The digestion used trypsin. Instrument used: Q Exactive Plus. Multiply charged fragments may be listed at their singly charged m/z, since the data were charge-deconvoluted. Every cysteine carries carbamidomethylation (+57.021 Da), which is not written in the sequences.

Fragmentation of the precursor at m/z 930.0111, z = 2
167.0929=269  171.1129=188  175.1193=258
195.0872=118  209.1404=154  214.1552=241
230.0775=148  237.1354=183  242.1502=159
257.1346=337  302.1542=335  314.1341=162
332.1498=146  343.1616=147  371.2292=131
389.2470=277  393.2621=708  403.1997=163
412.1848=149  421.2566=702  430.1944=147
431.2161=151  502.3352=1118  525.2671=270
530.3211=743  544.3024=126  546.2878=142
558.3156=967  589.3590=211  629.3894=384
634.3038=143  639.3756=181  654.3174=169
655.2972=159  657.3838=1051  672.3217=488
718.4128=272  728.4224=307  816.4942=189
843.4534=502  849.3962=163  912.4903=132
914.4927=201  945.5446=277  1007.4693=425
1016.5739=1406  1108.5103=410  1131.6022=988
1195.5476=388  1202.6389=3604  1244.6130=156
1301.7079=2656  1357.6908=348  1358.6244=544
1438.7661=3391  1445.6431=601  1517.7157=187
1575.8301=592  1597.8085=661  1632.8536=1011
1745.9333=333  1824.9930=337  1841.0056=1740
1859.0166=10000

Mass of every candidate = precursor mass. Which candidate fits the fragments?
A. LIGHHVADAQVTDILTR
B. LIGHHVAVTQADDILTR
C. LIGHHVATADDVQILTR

Candidate A.

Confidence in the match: secure, 99%
Peak labels:
prec+	1859.0166
y11+	1202.6389
y13+	1438.7661
y12+	1301.7079
y9+	1016.5739
y4+	502.3352
b6+	657.3838
y15+	1632.8536
y10+	1131.6022
b5+	558.3156
a5+	530.3211
a4+	393.2621
b4+	421.2566
y14+	1575.8301
b8+	843.4534
a6+	629.3894
b13+	1357.6908
y16+	1745.9333
b7+	728.4224
y3+	389.2470
y8+	945.5446
y6+	718.4128
int. GH-CO	167.0929
y1+	175.1193
b9+	914.4927
int. IG	171.1129
int. HV	237.1354
b6-H2O+	639.3756
int. HV-CO	209.1404
int. GHHV	431.2161
int. GHH	332.1498
int. GH	195.0872